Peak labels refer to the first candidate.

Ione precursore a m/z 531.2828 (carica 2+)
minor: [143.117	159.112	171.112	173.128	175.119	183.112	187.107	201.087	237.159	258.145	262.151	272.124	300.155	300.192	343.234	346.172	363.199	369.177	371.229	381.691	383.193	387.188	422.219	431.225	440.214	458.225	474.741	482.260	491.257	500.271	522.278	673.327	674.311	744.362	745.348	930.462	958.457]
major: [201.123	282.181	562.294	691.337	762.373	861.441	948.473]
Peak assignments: y1+ +R = 175.119 | y2+ +S = 262.151 | y3+ +T = 363.199 | y4+ +Q = 491.257 | y5+ +A = 562.294 | y6+ +E = 691.337 | y6++ = 346.172 | y7+ +A = 762.373 | y7++ = 381.691 | y8+ +V = 861.441 | y8++ = 431.225 | y9+ +S = 948.473 | y9++ = 474.741 | b2+ +IS = 201.123 | b3+ +V = 300.192 | b4+ +A = 371.229 | b5+ +E = 500.271 | y6-H2O+ = 673.327 | y6-NH3+ = 674.311 | y7-H2O+ = 744.362 | y7-NH3+ = 745.348 | y8-H2O++ = 422.219 | y9-H2O+ = 930.462 | b2-H2O+ = 183.112 | b3-H2O+ = 282.181 | b5-H2O+ = 482.260 | a2+ = 173.128 | a4+ = 343.234 | precursor-H2O++ = 522.278 | internal-VA-CO = 143.117 | internal-SV-CO = 159.112 | internal-VA = 171.112 | internal-SV = 187.107 | internal-AE = 201.087 | internal-SVA = 258.145 | internal-AEA = 272.124 | internal-VAE = 300.155 | internal-SVAE = 387.188
Top hit: ISVAEAQTSR, almost certain
Chemical formula: C43H76N14O17
Calculated monoisotopic mass: 1060.5513 Da
Intensity explained: 98%
Bond coverage: 9 of 9
Order taken from the database: none

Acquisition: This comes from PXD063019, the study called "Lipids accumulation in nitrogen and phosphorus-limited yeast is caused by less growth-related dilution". Species listed for the study: Yarrowia lipolytica and Rhodotorula toruloides. Experimental condition: strain: IFO0880; material: cells; method: label-free data-dependent acquisition, Orbitrap Fusion Lumos. Enzyme: trypsin. Frag. method: HCD.